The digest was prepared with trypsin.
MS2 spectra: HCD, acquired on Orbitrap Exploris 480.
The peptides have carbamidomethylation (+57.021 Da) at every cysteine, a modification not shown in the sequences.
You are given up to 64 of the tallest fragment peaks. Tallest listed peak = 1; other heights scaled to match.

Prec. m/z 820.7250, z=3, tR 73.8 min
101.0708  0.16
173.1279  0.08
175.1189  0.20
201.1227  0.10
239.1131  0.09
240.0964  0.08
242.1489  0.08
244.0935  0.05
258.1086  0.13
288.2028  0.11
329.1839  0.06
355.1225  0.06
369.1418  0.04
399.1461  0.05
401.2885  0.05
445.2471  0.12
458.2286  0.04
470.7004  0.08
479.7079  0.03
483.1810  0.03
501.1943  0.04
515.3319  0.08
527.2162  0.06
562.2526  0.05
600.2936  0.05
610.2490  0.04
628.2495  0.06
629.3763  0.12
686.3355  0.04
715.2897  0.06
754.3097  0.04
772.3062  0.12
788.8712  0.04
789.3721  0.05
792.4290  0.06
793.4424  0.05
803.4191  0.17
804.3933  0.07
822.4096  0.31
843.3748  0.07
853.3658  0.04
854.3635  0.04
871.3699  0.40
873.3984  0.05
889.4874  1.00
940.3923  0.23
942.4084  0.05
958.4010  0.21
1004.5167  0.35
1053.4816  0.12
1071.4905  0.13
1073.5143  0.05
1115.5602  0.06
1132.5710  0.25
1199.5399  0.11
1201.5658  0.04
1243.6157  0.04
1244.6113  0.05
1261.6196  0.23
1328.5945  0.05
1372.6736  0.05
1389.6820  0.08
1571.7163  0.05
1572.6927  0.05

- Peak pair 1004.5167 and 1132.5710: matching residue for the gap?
  The residue mass of glutamine (Q) is 128.0586, which matches the gap of 128.0543.

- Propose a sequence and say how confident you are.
  THCQTSGVSLQEQDPYNNIIR 99%

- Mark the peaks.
  101.0708: Imm-Q; 173.1279: int SL-28; 175.1189: y(1); 201.1227: int SL; 239.1131: b(2); 240.0964: int QE-18; 242.1489: int LQ; 244.0935: int QD; 258.1086: int QE; 288.2028: y(2); 329.1839: int SLQ; 399.1461: b(3); 401.2885: y(3); 445.2471: y(7)(2+); 470.7004: b(9)-18(2+); 479.7079: b(9)(2+); 501.1943: int QEQD; 515.3319: y(4); 610.2490: b(5)-18; 628.2495: b(5); 629.3763: y(5); 686.3355: y(11)-18(2+); 715.2897: b(6); 772.3062: b(7); 792.4290: y(6); 843.3748: a(8); 853.3658: b(8)-18; 871.3699: b(8); 889.4874: y(7); 940.3923: b(9)-18; 958.4010: b(9); 1004.5167: y(8); 1053.4816: b(10)-18; 1071.4905: b(10); 1115.5602: y(9)-17; 1132.5710: y(9); 1199.5399: b(11); 1243.6157: y(10)-18; 1244.6113: y(10)-17; 1261.6196: y(10); 1328.5945: b(12); 1372.6736: y(11)-17; 1389.6820: y(11)

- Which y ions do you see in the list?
  y1, y2, y3, y4, y5, y6, y7, y8, y9, y10 and y11.

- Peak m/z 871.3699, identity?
  At m/z 871.3699 the ion is b(8), which denotes the first 8 residues (THCQTSGV), charge 1+.